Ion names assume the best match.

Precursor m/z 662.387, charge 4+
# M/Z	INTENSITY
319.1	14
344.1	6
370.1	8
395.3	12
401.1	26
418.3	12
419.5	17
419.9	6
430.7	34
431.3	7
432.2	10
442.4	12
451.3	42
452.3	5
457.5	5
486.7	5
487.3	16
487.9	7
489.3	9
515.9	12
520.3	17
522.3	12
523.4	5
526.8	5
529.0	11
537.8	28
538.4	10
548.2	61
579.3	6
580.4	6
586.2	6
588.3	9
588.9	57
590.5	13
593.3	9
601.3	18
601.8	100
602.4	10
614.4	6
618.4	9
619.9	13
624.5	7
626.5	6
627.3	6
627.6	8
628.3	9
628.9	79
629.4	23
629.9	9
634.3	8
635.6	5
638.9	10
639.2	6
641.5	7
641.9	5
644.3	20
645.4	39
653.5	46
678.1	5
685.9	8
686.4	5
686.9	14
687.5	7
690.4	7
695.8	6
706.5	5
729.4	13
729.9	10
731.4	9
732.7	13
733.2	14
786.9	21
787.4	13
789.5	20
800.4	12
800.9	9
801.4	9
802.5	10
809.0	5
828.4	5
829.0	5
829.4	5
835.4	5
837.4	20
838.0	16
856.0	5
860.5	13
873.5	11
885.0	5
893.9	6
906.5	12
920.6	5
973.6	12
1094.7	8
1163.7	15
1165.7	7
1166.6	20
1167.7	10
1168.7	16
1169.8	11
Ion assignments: 451.3 is y(1) +K(+304.21) | 628.9 is y(5)++ | 786.9 is y(8)++ +DSN | 837.4 is y(9)++ +T | 893.9 is y(10)++ +L | 653.5 is y(12)+++ +VA | 418.3 is b(1) +(+304.21)-L | 489.3 is b(2) +A | 690.4 is b(5) +SGG | 789.5 is b(6) +V | 860.5 is b(7) +A | 430.7 is b(7)++ | 973.6 is b(8) +L | 487.3 is b(8)++ | 537.8 is b(9)++ +T | 638.9 is b(11)++ +DS | 809.0 is b(14)++ +NPE | 548.2 is a(3) | 452.3 is y(1) isotope
Peptide matches:
1) (+304.21)-LASGGVALTDSNPEFK(+304.21)K(+304.21): very strong
Modifications: a TMTpro tag on the N-terminus, a TMTpro tag on K16 and a TMTpro tag on K17 | Elemental formula: C100[13C]21H199N23[15N]6O35 | Theoretical neutral mass: 2645.5210 Da | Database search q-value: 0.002 | Protein match: Nucleoside ABC transporter, periplasmic nucleoside-binding protein (KY5_5018, A0A291QET9) | Location: 308-324 | Measured neutral mass: 2645.519 Da | Cleavage: one end was not made by the enzyme

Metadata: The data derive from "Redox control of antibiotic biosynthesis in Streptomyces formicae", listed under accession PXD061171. Organism: Streptomyces formicae. The sample: material: whole-cell biomass; medium: SFM agar; time: 5 days growth. Protein cleavage by trypsin. Instrument: Orbitrap Eclipse, CID. The fragment scans are low resolution (about ±0.5 m/z).